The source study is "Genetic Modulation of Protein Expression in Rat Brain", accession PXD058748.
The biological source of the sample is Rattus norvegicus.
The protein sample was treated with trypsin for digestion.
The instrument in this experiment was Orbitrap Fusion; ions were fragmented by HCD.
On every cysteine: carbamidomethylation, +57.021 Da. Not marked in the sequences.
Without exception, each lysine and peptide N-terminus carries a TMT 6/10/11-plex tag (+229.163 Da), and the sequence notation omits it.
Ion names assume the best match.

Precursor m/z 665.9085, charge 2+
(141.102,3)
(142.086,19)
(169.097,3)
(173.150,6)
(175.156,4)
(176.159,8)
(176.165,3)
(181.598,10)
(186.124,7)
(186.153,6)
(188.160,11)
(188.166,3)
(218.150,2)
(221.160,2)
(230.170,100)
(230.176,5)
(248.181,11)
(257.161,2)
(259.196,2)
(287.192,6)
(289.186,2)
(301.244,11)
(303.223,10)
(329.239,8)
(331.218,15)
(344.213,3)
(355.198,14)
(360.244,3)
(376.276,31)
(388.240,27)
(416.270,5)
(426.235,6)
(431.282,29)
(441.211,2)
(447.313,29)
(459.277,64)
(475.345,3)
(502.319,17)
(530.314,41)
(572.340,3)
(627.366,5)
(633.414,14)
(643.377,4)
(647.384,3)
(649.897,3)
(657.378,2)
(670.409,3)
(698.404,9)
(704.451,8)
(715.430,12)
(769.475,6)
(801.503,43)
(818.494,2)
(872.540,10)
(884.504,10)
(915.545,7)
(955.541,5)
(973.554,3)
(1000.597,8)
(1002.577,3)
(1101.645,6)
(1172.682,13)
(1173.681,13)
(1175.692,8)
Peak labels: 376.276 (y1 +K), 801.503 (y6), 872.540 (y7 +A), 1000.597 (y9 +GA), 331.218 (b1 +T), 388.240 (b2 +G), 459.277 (b3 +A), 530.314 (b4 +A), 955.541 (b9), 303.223 (a1), 360.244 (a2), 431.282 (a3), 502.319 (a4), 230.170 (tag ion)
ID: TGAATGAVPK
Conf.: high, 85%
PTMs: only the fixed ones
Calculated mass: 1329.8022 Da
Mass error: +0.2 ppm
Bond coverage: 5 of 9
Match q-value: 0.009
Species: Rattus norvegicus
Observed mass: 1329.802 Da
Order not shown by the fragments: T5-P9